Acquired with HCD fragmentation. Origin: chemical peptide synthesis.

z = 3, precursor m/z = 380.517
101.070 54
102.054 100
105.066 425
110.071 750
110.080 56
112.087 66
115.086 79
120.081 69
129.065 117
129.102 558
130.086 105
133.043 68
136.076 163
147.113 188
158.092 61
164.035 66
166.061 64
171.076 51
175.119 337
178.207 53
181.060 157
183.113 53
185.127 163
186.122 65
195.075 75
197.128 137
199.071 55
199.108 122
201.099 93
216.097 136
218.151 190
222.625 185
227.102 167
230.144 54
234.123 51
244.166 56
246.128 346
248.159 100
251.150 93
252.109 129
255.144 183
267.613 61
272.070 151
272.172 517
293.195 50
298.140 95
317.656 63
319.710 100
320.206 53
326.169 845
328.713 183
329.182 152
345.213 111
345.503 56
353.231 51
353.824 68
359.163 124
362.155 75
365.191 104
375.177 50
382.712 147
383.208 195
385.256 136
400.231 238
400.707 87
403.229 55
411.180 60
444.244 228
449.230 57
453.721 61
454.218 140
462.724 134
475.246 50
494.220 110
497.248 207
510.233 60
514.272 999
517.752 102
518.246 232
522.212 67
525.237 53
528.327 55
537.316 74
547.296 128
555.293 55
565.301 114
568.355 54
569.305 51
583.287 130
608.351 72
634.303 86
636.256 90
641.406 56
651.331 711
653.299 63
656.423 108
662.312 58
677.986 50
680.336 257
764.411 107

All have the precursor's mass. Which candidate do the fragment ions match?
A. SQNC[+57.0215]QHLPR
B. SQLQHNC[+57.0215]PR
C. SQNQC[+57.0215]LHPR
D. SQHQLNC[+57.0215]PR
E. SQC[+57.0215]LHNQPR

E, peptide SQC[+57.0215]LHNQPR.

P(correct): 99%
Identified fragments:
- 175.119: y1
- 272.172: y2
- 400.231: y3
- 514.272: y4
- 651.331: y5
- 326.169: y5^2+
- 764.411: y6
- 382.712: y6^2+
- 462.724: y7^2+
- 216.097: b2
- 158.092: y1-NH3
- 255.144: y2-NH3
- 383.208: y3-NH3
- 497.248: y4-NH3
- 634.303: y5-NH3
- 317.656: y5-NH3^2+
- 454.218: y7-NH3^2+
- 518.246: y8-NH3^2+
- 199.071: b2-NH3
- 251.150: internal-LH
- 252.109: internal-HN
- 365.191: internal-LHN
- 411.180: internal-C[+57.0215]LH
- 101.070: immonium Q
- 110.071: immonium H
- 112.087: immonium R-NH3
- 133.043: immonium C(cam)